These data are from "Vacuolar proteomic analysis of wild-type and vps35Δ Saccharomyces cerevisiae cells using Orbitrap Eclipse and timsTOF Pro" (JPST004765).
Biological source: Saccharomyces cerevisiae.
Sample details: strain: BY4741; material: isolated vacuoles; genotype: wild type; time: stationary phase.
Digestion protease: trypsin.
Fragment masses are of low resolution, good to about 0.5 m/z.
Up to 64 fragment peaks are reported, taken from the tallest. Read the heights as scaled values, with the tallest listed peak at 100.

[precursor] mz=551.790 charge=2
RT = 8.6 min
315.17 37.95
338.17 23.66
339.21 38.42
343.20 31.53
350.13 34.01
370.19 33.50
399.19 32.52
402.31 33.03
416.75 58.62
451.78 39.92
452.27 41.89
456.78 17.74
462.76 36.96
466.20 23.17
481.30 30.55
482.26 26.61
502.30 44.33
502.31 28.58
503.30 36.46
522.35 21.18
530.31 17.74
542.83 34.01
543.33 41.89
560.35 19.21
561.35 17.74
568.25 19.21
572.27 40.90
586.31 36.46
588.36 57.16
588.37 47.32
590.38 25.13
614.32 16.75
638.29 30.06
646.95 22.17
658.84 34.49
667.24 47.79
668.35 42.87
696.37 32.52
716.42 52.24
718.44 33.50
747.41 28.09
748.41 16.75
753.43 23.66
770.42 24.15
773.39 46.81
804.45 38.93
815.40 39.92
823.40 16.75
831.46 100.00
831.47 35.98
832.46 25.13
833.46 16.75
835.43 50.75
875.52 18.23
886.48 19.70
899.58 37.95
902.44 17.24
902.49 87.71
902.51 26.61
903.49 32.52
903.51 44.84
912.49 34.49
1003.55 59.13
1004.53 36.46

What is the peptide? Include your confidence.
VTADQGEALAK
Estimated probability: 99%

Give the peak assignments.
402.31,y4
451.78,y9^2
502.30,y10^2
542.83,parent-H2O^2
572.27,b6
588.36,y6
716.42,y7
831.46,y8
902.49,y9
1003.55,y10
1004.53,y10 M+1

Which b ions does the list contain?
b6.

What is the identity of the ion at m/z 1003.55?
m/z 1003.55 is y10: the last 10 residues (TADQGEALAK), charge 1+.